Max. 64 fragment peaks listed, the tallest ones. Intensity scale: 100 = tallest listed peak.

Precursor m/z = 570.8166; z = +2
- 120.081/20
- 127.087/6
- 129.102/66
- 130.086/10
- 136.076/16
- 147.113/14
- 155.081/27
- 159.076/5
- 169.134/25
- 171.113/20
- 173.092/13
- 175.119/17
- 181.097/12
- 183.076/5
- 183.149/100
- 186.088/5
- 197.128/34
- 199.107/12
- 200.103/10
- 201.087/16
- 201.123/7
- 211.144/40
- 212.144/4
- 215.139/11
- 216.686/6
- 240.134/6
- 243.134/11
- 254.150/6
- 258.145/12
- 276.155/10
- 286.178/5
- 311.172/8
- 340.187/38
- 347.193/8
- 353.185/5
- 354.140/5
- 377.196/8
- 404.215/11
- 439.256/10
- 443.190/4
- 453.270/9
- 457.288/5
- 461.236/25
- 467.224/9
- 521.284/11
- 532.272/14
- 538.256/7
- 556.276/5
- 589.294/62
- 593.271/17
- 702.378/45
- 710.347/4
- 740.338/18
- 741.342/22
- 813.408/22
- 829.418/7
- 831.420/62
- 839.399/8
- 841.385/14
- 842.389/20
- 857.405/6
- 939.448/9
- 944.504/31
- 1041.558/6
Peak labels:
| m/z | ion |
|---|---|
| 147.11 | y(1) +K |
| 276.16 | y(2) +E |
| 347.19 | y(3) +A |
| 404.22 | y(4) +G |
| 461.24 | y(5) +G |
| 532.27 | y(6) +A |
| 589.29 | y(7) +G |
| 702.38 | y(8) +L |
| 831.42 | y(9) +E |
| 944.50 | y(10) +I |
| 1041.56 | y(11) +P |
| 521.28 | y(11) 2+ |
| 197.13 | b(2) +VP |
| 439.26 | b(4) +IE |
| 129.10 | y(1)-H2O |
| 130.09 | y(1)-NH3 |
| 258.15 | y(2)-H2O |
| 813.41 | y(9)-H2O |
| 169.13 | a(2) |
| 186.09 | int GAG |
| 340.19 | int PIE |
| 453.27 | int PIEL |
Best hit: VPIELGAGGAEK [firm]
Molecular formula: C50H85N13O17; Theoretical neutral mass: 1139.6186 Da; Error: +0.0 ppm; Intensity explained: 49%; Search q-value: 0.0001; Termini: one end was not made by the enzyme; Residues the ladder does not order: none

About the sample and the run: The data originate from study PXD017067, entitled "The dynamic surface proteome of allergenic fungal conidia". The study profiles surface-exposed and secreted proteins of allergenic fungal conidia by trypsin shaving, comparing the Aspergillus fumigatus surface proteome across growth temperatures and germination stages, and extends the comparison to Alternaria alternata, Penicillium rubens and Cladosporium herbarum. Conditions of this sample: organism: Alternaria alternata; material: resting conidia. Cleaved with trypsin. The measurements were made on Q Exactive.